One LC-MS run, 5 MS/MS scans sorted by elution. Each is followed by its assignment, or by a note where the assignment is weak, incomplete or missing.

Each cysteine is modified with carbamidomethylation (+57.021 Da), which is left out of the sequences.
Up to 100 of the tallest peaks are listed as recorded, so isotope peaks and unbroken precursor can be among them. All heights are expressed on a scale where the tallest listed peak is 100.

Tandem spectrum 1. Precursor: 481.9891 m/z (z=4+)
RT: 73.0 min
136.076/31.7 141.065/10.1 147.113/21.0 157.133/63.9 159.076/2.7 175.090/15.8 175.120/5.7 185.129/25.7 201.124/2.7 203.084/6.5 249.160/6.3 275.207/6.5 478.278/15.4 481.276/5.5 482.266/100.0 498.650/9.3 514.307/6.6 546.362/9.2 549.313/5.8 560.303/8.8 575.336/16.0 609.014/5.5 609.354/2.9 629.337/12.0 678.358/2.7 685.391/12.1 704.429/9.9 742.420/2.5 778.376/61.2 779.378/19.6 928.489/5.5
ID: HLAGVAEASCGELDGGRPK as its M+1 isotope
Confidence: good
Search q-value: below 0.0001
Source protein: Transcriptional regulator, ArsR family (PP_1253, Q88NF8)
Organism: Pseudomonas putida
Peak labels:
mz,ion
147.113,y1
478.278,b5
514.307,y5
549.313,b6
629.337,y6
678.358,b7
742.420,y7
928.489,y9

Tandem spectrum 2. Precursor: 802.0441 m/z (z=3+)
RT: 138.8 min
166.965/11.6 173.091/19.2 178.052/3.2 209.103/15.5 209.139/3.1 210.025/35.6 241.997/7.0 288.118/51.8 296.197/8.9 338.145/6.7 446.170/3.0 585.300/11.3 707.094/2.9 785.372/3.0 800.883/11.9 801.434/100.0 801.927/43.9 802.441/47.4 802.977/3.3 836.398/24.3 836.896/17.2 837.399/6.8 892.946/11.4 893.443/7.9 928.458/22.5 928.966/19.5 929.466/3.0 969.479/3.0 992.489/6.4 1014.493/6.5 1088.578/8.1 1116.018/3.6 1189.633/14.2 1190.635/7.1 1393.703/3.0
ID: TADMQAIATEGM(+15.99)SQGLDKDYLK as its M+2 isotope
Confidence: good
Other candidates: TADMQAIATEGM(+15.99)SQGLDKDYIK as its M+2 isotope (speculative)
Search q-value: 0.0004
Source protein: Azurin (PP_4870, Q88DF5)
Organism: Pseudomonas putida
Peak labels for the first candidate:
mz,ion
173.091,b2
288.118,b3
446.170,internal ADMQ
836.398,y15++
836.896,y15++ 13C
837.399,y15++ 13C2
892.946,y16++
893.443,y16++ 13C
928.458,y17++
928.966,y17++ 13C
929.466,y17++ 13C2
992.489,y18++

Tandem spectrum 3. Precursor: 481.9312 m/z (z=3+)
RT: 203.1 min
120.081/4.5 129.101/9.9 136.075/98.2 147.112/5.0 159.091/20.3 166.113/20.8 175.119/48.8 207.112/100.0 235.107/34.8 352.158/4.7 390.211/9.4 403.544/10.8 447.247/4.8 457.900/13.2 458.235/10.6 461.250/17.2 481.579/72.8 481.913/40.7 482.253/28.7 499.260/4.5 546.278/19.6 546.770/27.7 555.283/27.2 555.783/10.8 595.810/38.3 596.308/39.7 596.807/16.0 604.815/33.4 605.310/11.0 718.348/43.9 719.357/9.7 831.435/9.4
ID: LAAGWLIEQAGWK as its M+1 isotope
Confidence: firm
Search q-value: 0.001
Source protein: UDP-N-acetylenolpyruvoylglucosamine reductase (murB, Q88LM5)
Organism: Pseudomonas putida
Peak labels:
mz,ion
129.101,y1-H2O
147.112,y1
159.091,W immonium
390.211,y3
461.250,y4
499.260,b5
718.348,y6
719.357,y6 13C
831.435,y7

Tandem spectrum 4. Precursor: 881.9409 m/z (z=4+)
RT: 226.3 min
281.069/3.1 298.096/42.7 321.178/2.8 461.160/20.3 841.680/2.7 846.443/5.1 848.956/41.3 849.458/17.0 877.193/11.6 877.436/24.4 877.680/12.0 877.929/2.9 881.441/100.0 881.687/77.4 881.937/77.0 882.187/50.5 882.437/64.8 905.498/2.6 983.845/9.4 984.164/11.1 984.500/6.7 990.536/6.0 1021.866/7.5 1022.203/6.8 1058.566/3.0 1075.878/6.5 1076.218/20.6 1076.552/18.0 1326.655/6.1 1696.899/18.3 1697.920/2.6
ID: CHYLANIDGSEFHELSANLRAETTLFIVSSK as its M+2 isotope
Confidence: tentative
Other candidates: CHYLANIDGSEFHELSAN(+0.98)LRAETTLFIVSSK as its M+1 isotope (speculative)
Peak labels for the first candidate:
mz,ion
298.096,b2
321.178,y3
461.160,b3
877.193,precursor-NH3++++
877.436,precursor-NH3++++ 13C
877.680,precursor-NH3++++ 13C2
877.929,precursor-NH3++++ 13C3
881.441,precursor++++
881.687,precursor++++ 13C
881.937,precursor++++ 13C2
882.187,precursor++++ 13C3
983.845,y27+++
1058.566,y19++
1075.878,y29+++
1076.218,y29+++ 13C
1076.552,y29+++ 13C2

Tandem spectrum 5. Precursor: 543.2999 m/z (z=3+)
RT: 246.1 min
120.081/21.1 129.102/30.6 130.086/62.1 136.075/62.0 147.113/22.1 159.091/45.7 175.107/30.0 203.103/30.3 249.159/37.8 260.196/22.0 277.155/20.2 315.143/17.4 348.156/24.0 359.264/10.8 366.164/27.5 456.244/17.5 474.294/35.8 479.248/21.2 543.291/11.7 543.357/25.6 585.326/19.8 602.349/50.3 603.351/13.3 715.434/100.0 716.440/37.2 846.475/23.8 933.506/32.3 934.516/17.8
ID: TTYILTSMLQDVIK as its M+2 isotope
Confidence: firm
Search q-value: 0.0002
Source protein: Penicillin-binding protein 1A (mrcA, Q88CU6)
Organism: Pseudomonas putida
Peak labels:
mz,ion
129.102,y1-H2O
130.086,y1-NH3
136.075,Y immonium
147.113,y1
175.107,a2
203.103,b2
249.159,internal YI-CO
260.196,y2
277.155,internal YI
348.156,b3-H2O
359.264,y3
366.164,b3
456.244,internal LQDV
474.294,y4
479.248,b4
585.326,y5-NH3
602.349,y5
603.351,y5 13C
715.434,y6
716.440,y6 13C
846.475,y7
933.506,y8
934.516,y8 13C

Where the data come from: The sample was obtained from Pseudomonas putida KT2440. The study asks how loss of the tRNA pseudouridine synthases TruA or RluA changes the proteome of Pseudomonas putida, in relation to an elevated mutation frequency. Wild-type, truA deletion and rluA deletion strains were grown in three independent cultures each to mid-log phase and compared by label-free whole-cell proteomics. Sample details: strain: PaW85 (KT2440 isogenic); material: whole cells; genotype: wild type; medium: M9 glucose + casamino acids; time: mid-log phase. The proteins were cleaved with trypsin. Instrument of acquisition: LTQ Orbitrap XL.